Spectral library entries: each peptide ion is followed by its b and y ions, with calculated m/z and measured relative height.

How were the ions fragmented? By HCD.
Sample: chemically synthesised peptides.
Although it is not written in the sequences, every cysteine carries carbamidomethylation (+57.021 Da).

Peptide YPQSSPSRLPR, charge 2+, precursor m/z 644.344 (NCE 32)
175.119 24 y1
261.123 12 b2
272.172 14 y2
385.256 5 y3
389.182 13 b3
406.741 5 y7++
450.257 3 y8++
514.286 13 y9++
557.288 4 b10++
562.812 100 y10++
725.442 15 y6
812.474 3 y7
899.506 17 y8
903.432 12 b8
1016.516 6 b9
1027.564 5 y9
1113.569 5 b10

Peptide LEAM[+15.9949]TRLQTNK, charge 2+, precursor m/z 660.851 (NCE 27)
147.113 20 y1
243.134 40 b2
261.156 40 y2
362.203 40 y3
539.787 100 y9++
604.309 20 y10++
959.498 40 b8
1060.546 20 b9
1078.567 20 y9

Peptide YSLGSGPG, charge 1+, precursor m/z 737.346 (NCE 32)
173.092 100 y2
230.114 55 y3
251.103 19 b2
317.146 13 y4
374.167 18 y5
421.208 7 b4
487.251 16 y6
508.240 3 b5
574.283 4 y7

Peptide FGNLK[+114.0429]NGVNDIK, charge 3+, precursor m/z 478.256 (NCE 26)
147.113 26 y1
205.097 31 b2
260.197 75 y2
294.671 3 y5++
319.140 48 b3
323.182 3 y6++
337.685 15 b5++
375.224 6 y3
380.203 7 y7++
394.706 5 b6++
432.224 32 b4
472.751 6 b8++
489.267 92 y4
501.272 23 y8++
557.814 21 y9++
587.286 11 b10++
588.335 36 y5
614.836 17 y10++
643.347 45 y11++
645.357 85 y6
674.362 25 b5
759.400 100 y7
845.426 8 b7
944.495 5 b8
1001.537 7 y8

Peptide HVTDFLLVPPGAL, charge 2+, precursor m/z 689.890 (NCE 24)
203.139 2 y2
357.213 4 y4
454.266 100 y5
553.334 3 y6
713.362 3 b6
826.446 12 b7
925.514 63 b8
1022.567 1 b9

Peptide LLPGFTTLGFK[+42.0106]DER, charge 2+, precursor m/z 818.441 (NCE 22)
227.175 2 b2
304.162 2 y2
528.318 1 b5
705.357 100 y12++
761.899 2 y13++
793.384 5 y6
843.497 1 b8
906.468 2 y7
1007.516 2 y8
1108.563 2 y9
1409.706 4 y12

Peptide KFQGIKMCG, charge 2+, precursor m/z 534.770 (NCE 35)
236.070 100 y2
276.171 24 b2
333.159 21 y6++
367.110 24 y3
404.229 14 b3
417.239 7 b7++
461.251 2 b4
495.205 55 y4
497.254 7 b8++
574.335 26 b5
608.289 7 y5
665.311 33 y6
702.430 10 b6
793.370 14 y7
833.470 7 b7
940.438 26 y8